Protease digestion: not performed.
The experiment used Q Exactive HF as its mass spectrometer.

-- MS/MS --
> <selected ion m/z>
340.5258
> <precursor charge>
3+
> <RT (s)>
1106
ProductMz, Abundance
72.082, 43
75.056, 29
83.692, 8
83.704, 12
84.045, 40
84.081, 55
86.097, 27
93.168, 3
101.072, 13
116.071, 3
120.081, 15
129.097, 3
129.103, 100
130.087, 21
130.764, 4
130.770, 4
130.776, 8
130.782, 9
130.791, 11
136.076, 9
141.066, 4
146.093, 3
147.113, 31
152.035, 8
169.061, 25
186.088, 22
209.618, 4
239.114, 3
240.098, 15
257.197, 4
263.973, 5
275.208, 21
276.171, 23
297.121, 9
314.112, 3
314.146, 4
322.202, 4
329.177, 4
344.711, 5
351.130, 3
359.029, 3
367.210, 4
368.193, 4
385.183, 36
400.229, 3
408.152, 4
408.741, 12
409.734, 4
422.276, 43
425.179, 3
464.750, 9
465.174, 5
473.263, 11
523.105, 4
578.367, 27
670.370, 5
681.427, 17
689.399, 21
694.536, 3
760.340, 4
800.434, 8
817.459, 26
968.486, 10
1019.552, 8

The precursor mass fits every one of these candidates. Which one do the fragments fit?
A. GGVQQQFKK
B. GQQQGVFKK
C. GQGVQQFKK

Select B (GQQQGVFKK). In terms of matched b and y ions, the counts are 3 for A, 6 for B and 4 for C.

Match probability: 0.99
Annotated peaks: 72.082 -> Imm-V; 84.045 -> Imm-Q-17; 84.081 -> Imm-K-17; 101.072 -> Imm-Q; 120.081 -> Imm-F; 129.103 -> y1-18; 130.087 -> y1-17; 147.113 -> y1; 169.061 -> b2-17; 186.088 -> b2; 257.197 -> y2-18; 275.208 -> y2; 297.121 -> b3-17; 314.146 -> b3; 385.183 -> int(QQQ); 422.276 -> y3; 425.179 -> b4-17; 473.263 -> y8-17(2+); 578.367 -> y5; 689.399 -> y6-17; 817.459 -> y7-17